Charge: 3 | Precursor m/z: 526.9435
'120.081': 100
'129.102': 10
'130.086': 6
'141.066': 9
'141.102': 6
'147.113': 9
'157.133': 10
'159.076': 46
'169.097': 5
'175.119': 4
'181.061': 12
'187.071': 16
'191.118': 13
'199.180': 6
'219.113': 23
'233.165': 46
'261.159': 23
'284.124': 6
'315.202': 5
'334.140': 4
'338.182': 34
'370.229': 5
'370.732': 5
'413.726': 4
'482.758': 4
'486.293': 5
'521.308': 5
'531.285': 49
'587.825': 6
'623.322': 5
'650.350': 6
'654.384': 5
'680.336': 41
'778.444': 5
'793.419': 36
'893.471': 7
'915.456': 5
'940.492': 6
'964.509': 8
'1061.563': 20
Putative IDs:
1) DAFALPADKEFNLK	confident
Share of listed intensity explained: 61% | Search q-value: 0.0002 | Protein match: Recombination repair protein 1 (Rrp1, P27864) | Residues: 415-428 | Stretches of unproven order: D1-A2, F11-L13
Peak labels: 120.081 = Imm-F; 129.102 = y1-H2O; 130.086 = y1-NH3; 141.102 = internal PA-CO; 147.113 = y1; 159.076 = a2; 169.097 = internal PA; 187.071 = b2; 191.118 = internal AF-CO; 219.113 = internal AF; 261.159 = y4^2+; 284.124 = internal PAD; 334.140 = b3; 482.758 = y8^2+; 521.308 = y4; 531.285 = y9^2+; 587.825 = y10^2+; 650.350 = y5; 778.444 = y6; 893.471 = y7; 964.509 = y8; 1061.563 = y9

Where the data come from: The sample was sourced from Drosophila melanogaster. Proteolysis: trypsin. Spectra were acquired by HCD fragmentation; the instrument was Q Exactive.